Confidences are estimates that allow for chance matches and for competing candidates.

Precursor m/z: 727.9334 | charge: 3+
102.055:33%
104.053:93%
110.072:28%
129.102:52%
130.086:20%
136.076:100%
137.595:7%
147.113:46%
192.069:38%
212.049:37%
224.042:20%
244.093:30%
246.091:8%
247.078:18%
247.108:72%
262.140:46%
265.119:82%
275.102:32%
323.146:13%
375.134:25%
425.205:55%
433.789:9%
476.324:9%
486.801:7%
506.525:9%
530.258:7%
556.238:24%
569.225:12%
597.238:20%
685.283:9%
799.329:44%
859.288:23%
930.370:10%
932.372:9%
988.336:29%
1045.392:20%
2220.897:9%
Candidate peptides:
#1 EYGQHM[Oxidation]DEMDMNEMYDK | likely
#2 EYGQHMDEM[Oxidation]DMNEMYDK | unlikely
Protein match: Ribonucleoside-diphosphate reductase subunit alpha (nrdE, P50620)
Protein's organism: Bacillus subtilis
Observed mass: 2180.778 Da
Assigned peaks for the leading candidate: a1+ = 102.06 | M immonium = 104.05 | H immonium = 110.07 | y1-H2O+ = 129.10 | y1-NH3+ = 130.09 | Y immonium = 136.08 | y1+ = 147.11 | int NE = 244.09 | int MN = 246.09 | y2+ = 262.14 | a2+ = 265.12 | b2-H2O+ = 275.10 | int GQH = 323.15 | int MNE = 375.13 | y3+ = 425.21 | y4+ = 556.24 | b5-H2O+ = 597.24 | y5+ = 685.28 | y6+ = 799.33 | y7+ = 930.37 | b8-H2O+ = 988.34 | y8+ = 1045.39

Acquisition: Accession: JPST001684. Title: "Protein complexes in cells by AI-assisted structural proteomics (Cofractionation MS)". Taxon: Bacillus subtilis subsp. subtilis str. 168. Conditions of this sample: strain: 168. Protease: trypsin. Instrument for these spectra: Q Exactive.